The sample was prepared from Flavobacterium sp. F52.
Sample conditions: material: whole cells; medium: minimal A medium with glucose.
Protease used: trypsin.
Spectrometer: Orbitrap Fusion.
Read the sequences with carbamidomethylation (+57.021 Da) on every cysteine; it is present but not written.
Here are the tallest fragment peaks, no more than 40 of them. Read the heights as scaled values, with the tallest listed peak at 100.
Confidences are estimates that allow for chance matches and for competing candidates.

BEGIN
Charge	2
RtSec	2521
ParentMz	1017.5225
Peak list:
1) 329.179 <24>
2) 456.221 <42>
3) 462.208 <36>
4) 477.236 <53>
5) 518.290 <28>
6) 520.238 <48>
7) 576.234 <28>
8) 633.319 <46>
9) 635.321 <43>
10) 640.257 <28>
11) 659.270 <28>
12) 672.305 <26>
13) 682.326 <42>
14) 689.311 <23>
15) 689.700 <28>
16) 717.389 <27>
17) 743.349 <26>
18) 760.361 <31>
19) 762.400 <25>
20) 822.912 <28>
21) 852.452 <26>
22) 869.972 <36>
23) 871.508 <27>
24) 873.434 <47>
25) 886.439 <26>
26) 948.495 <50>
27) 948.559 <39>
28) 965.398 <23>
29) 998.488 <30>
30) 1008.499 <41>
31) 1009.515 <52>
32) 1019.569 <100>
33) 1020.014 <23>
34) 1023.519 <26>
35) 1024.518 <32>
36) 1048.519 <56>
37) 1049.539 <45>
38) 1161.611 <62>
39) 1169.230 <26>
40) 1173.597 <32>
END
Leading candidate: AM(ox)LEDIAILTGGTVISEER - probable, 90%
Modifications: oxidation on M2; Calculated mass: 2033.0351 Da; Mass error: -2.3 ppm; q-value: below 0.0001; Order not fixed by the main ion series: A1-D5, T10-V14, S16-R19
Peak identities: LTGG internal (329.179), y4 (520.238), b5 (576.234), y5 (633.319), b6 (689.311), b7 (760.361), b8 (873.434), y10 (1048.519), y11 (1161.611)